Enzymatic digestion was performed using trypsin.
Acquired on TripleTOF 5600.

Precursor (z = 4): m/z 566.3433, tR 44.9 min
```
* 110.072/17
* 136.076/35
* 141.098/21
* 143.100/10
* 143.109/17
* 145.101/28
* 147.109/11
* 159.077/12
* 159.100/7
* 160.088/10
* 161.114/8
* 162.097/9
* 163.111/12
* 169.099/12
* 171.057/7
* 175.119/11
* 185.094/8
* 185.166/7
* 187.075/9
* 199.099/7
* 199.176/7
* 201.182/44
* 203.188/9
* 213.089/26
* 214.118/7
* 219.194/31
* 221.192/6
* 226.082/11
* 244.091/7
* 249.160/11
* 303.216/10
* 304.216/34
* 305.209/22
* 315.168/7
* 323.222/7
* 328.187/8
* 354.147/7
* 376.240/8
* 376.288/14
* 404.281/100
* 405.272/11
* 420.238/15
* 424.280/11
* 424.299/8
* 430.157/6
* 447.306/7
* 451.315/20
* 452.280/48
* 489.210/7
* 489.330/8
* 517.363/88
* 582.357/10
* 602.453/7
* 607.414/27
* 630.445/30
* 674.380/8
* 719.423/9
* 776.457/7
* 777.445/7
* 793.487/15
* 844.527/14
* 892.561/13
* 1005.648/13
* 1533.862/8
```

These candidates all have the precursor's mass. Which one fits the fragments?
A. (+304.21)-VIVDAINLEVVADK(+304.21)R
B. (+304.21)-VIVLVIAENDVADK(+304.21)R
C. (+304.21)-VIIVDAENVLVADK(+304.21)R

The peptide is (+304.21)-VIIVDAENVLVADK(+304.21)R (C).

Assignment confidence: near certain
Annotated peaks: y1+ at 175.119 | y2++ at 304.216 | int IVD at 328.187 | a1+ at 376.288 | b1+ at 404.281 | int DAEN at 430.157 | b2+ at 517.363 | a3+ at 602.453 | y2+ at 607.414 | b3+ at 630.445 | y4-NH3+ at 776.457 | y4+ at 793.487 | y5+ at 892.561 | y6+ at 1005.648 | y11+ at 1533.862